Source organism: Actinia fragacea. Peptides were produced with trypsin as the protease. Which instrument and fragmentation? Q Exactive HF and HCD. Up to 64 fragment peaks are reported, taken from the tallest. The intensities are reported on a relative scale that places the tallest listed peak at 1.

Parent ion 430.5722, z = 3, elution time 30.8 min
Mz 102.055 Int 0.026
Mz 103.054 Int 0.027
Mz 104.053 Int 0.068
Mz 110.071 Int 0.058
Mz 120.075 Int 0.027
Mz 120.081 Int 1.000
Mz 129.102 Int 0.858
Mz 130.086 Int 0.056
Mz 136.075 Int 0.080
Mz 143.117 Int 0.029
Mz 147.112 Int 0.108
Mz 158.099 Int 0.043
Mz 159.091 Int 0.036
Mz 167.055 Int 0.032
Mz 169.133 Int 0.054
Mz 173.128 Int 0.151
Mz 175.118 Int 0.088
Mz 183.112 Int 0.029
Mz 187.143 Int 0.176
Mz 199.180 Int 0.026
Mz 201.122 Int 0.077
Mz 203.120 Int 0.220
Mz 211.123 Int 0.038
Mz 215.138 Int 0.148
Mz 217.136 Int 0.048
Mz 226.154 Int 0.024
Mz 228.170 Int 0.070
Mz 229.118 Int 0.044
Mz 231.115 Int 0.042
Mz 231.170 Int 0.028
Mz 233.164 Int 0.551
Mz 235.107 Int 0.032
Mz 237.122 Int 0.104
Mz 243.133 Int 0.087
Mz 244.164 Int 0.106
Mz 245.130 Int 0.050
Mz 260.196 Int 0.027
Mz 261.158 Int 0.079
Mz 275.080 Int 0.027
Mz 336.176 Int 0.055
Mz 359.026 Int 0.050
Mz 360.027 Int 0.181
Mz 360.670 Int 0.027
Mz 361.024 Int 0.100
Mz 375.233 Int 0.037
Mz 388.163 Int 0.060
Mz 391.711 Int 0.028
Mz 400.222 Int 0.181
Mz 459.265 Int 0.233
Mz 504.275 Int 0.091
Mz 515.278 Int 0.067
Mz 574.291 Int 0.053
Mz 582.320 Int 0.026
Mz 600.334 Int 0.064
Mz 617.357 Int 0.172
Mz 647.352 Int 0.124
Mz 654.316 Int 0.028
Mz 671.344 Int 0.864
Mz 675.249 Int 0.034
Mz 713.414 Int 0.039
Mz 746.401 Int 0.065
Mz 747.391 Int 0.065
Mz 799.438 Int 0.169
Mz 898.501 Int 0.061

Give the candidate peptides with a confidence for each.
- FIMVKPDGVQR (prob. 0.99)

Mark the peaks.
{"104.053": "Imm-M", "120.081": "Imm-F", "175.118": "y1", "203.120": "int. MV-CO", "217.136": "int. IM-CO", "226.154": "int. KP", "228.170": "int. VK", "231.115": "int. MV", "233.164": "a2", "245.130": "int. IM", "261.158": "b2", "336.176": "y6^2+", "391.711": "y7-NH3^2+", "400.222": "y7^2+", "459.265": "y4", "515.278": "y9^2+", "574.291": "y5", "654.316": "y6-NH3", "671.344": "y6", "799.438": "y7", "898.501": "y8"}